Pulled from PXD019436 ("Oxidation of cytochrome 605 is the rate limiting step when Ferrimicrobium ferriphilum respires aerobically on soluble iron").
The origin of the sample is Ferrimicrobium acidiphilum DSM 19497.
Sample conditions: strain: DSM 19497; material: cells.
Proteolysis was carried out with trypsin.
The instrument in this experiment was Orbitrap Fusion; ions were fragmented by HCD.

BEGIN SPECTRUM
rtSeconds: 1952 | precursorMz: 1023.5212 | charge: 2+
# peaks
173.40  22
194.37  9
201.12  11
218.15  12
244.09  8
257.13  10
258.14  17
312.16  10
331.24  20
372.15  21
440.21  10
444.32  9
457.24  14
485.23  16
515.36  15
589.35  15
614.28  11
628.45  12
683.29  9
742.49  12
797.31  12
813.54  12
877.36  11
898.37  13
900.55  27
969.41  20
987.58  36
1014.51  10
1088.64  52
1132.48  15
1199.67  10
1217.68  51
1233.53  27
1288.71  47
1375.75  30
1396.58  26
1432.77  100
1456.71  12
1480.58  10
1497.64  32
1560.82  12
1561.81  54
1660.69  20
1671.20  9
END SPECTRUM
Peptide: GAQDLQ(deam)GSAQ(deam)TSSANLAIIAK
Match probability: 0.99
Mass error: +0.1 ppm; Intensity explained: 68%; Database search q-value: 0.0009; Protein match: NMT1/THI5 like protein (FEAC_16880, A0A0D8FTJ8); Neutral mass: 2045.028 Da
Peak assignments: y2 +AK 218.15, y3 +I 331.24, y4 +I 444.32, y5 +A 515.36, y6 +L 628.45, y7 +N 742.49, y9 +SA 900.55, y10 +S 987.58, y11 +T 1088.64, y12 +Q(deam) 1217.68, y13 +A 1288.71, y14 +S 1375.75, y15 +G 1432.77, y16 +Q(deam) 1561.81, b3 +GAQ 257.13, b4 +D 372.15, b5 +L 485.23, b6 +Q(deam) 614.28, b13 1233.53, y2-17 201.12, y12-18 1199.67, a5 457.24, precursor-18^2 1014.51, internal QD 244.09